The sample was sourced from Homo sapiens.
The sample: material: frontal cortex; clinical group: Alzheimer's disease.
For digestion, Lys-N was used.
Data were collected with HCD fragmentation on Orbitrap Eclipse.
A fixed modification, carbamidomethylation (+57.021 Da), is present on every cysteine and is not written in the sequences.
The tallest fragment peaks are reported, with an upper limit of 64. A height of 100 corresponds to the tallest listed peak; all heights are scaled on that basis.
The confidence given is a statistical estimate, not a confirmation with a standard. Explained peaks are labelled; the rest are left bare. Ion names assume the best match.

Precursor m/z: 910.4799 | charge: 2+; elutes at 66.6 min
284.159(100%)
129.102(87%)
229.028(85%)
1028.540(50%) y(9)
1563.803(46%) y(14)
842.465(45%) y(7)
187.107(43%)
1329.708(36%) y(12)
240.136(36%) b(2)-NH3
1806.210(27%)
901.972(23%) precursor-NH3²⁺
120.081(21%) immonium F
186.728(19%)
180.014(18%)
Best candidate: KQSFTTVADTPENLRL
Confidence in the match: 0.90
Not ruled out: n/a
Share of listed intensity explained: 40%
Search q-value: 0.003
Species: Homo sapiens
Order taken from the database: K1-Q2, S3-F4, T5-V7, A8-D9, T10-L16